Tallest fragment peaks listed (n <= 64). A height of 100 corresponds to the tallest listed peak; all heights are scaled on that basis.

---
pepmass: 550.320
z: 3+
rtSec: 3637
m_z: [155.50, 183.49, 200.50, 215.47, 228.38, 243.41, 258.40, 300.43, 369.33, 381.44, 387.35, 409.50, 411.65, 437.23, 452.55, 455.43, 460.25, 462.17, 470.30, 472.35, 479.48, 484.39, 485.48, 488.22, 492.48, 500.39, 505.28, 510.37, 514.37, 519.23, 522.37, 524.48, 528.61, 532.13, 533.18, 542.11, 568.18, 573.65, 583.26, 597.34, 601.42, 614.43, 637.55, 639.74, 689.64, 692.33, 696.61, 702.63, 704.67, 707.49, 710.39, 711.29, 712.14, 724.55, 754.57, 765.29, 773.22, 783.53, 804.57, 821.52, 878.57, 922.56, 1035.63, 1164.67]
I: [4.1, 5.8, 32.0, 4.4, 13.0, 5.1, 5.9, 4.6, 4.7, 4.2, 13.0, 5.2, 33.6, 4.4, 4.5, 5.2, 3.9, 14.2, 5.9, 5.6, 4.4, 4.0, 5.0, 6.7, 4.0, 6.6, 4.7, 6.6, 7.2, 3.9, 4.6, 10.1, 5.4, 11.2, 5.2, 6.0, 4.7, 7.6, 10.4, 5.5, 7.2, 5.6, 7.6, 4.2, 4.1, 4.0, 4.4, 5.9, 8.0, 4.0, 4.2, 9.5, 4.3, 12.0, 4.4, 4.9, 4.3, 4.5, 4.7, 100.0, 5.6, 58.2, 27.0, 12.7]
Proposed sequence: NLSGLEITPSLLHVR
ID confidence: 0.99
Modified residues: none | Calculated mass: 1647.9308 Da | Bonds covered: 8 of 14 | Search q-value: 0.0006 | Taxon: Pogona vitticeps | Order not shown by the fragments: N1-L2, S3-L5, L12-R15
Explained peaks:
- y4, 524.48
- y5, 637.55
- y6, 724.55
- y7, 821.52
- y7^2, 411.65
- y8, 922.56
- y8^2, 462.17
- y9, 1035.63
- y10, 1164.67
- y10^2, 583.26
- y13^2, 711.29
- b2, 228.38
- b5, 485.48
- b6, 614.43
- y6-NH3, 707.49
- b6-NH3, 597.34
- a2, 200.50

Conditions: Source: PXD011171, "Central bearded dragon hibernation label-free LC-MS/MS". organism=Pogona vitticeps. Enzymatic digestion was performed using trypsin. Instrument of acquisition: Orbitrap Fusion Lumos. Fragments were measured at unit resolution, so match them within 0.5 m/z.